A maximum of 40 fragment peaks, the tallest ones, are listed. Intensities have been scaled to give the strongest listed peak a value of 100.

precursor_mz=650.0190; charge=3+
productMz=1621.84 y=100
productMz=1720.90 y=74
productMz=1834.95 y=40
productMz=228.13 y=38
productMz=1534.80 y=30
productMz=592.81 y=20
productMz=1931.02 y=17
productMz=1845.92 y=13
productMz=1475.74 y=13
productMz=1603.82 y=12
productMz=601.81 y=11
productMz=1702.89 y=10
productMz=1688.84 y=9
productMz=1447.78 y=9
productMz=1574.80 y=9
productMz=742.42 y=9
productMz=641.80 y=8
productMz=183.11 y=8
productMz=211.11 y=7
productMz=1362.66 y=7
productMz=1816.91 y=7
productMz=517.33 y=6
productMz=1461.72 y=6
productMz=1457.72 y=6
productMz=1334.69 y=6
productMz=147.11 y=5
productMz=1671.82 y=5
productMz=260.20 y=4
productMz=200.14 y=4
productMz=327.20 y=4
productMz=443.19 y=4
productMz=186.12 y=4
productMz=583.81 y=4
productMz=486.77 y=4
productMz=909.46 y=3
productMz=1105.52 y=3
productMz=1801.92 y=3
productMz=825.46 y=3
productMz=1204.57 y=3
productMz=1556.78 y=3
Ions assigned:
y1: 147.11
a2: 200.14
b2-NH3: 211.11
b2: 228.13
y2: 260.20
b3: 327.20
y4: 517.33
y16-NH3^2+: 909.46
y11: 1334.69
y12: 1447.78
y13: 1534.80
y14-H2O: 1603.82
y14: 1621.84
b15-NH3: 1671.82
b15: 1688.84
y15-H2O: 1702.89
y15: 1720.90
b16: 1801.92
y16: 1834.95
Top candidate: LNVSSISRKSEDDEKLK (confidence 99%)
Mods: none
Calculated mass: 1947.0273 Da
Precursor error: +4.0 ppm
Share of listed intensity explained: 70%
Bonds covered: 9 of 16
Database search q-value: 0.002
Source protein: SAP domain-containing ribonucleoprotein (SARNP, P82979)
Position in protein: 159-175
Species: Homo sapiens

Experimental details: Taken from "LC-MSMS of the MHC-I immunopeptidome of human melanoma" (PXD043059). This one is from Homo sapiens. Recorded for this sample: extract: MHC class I immunoprecipitated peptides. There was no protease digestion in this experiment. Instrument: orbitrap.